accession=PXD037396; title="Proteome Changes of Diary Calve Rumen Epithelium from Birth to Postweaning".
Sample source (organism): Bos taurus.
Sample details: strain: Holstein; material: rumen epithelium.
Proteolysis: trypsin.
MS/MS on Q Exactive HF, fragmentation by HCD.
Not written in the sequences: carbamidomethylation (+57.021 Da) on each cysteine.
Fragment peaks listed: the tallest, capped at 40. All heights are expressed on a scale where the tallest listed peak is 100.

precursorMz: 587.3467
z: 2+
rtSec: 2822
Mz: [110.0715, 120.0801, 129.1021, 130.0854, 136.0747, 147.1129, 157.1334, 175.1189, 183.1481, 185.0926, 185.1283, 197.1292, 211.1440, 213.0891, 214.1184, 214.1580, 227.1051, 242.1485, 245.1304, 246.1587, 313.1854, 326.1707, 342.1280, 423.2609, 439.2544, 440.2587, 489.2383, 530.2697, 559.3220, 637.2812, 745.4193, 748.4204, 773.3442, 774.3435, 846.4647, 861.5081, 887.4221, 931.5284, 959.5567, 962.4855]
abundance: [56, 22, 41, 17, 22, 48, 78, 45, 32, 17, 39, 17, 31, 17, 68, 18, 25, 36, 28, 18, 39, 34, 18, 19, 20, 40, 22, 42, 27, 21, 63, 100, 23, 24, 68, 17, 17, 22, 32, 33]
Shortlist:
  ALQIPEVYLK (prob. 99%)
Modified residues: none; Elemental formula: C56H92N12O15; Precursor error: -1.4 ppm; Share of listed intensity explained: 35%; Bond coverage: 5 of 9; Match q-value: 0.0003; Organism: Bos taurus; Precursor neutral mass: 1172.679 Da; Residues the ladder does not order: A1-L2, P5-V7, Y8-L9
Fragment assignments: y1-H2O+ = 129.1021, y1-NH3+ = 130.0854, imm(Y) = 136.0747, y1+ = 147.1129, a2+ = 157.1334, b2+ = 185.1283, b3+ = 313.1854, int. PEV = 326.1707, y3+ = 423.2609, int. IPEV = 439.2544, y6+ = 748.4204, y7+ = 861.5081
Probably co-isolated: VNLTSVLEAAR (2+), giving y1+ = 175.1189, b2+ = 214.1184, y5+ = 559.3220, y7+ = 745.4193, y8+ = 846.4647, y9+ = 959.5567